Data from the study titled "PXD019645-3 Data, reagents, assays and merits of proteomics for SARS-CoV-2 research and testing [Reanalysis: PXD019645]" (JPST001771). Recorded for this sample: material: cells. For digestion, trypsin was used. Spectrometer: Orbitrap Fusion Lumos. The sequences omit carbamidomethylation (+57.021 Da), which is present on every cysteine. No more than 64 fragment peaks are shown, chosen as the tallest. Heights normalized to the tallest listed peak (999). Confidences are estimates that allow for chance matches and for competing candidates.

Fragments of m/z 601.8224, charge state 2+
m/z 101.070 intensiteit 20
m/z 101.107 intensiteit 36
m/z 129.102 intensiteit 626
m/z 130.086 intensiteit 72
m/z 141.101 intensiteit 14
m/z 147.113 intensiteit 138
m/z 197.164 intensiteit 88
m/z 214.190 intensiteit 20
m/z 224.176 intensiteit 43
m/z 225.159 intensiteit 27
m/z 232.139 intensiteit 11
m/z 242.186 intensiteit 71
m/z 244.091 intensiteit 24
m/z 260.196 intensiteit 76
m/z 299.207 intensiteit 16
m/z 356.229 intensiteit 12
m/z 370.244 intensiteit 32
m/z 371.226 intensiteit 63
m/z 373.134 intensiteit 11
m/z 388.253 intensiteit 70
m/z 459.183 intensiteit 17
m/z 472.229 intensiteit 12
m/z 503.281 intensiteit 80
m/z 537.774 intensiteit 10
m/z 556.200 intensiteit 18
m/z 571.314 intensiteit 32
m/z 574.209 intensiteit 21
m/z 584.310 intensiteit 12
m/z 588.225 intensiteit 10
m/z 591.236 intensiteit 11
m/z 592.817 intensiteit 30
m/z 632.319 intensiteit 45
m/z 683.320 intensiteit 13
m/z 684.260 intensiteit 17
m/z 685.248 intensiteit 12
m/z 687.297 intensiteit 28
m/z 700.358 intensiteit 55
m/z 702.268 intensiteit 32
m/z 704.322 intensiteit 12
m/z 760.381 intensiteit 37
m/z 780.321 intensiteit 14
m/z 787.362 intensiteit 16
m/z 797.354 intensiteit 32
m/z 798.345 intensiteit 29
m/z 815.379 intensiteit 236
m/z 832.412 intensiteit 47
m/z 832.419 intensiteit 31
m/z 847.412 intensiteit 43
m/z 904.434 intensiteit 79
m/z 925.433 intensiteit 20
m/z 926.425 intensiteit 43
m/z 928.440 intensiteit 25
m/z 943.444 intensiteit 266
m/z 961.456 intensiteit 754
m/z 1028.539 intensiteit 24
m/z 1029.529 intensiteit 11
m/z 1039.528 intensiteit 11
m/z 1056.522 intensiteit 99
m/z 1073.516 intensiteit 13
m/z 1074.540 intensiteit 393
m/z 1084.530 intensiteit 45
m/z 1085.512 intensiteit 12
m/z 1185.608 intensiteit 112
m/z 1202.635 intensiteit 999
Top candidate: KLGGSQEDQIK
ID confidence: confident
Theoretical neutral mass: 1201.6303 Da
Precursor mass error: -0.0 ppm
Cleavages seen: 10 of 10
Ions assigned:
- 101.07: immonium Q
- 101.11: a1
- 129.10: y1-H2O
- 130.09: y1-NH3
- 147.11: y1
- 214.19: a2
- 224.18: b2-H2O
- 225.16: b2-NH3
- 242.19: b2
- 244.09: internal-DQ
- 260.20: y2
- 299.21: b3
- 356.23: b4
- 370.24: y3-H2O
- 371.23: y3-NH3
- 373.13: internal-QED
- 388.25: y3
- 472.23: b9^2
- 503.28: y4
- 537.77: y10^2
- 571.31: b6
- 592.82: parent-H2O^2
- 632.32: y5
- 700.36: b7
- 760.38: y6
- 815.38: b8
- 847.41: y7
- 904.43: y8
- 925.43: b9-H2O
- 926.43: b9-NH3
- 943.44: b9
- 961.46: y9
- 1028.54: a10
- 1056.52: b10
- 1074.54: y10
- 1202.64: parent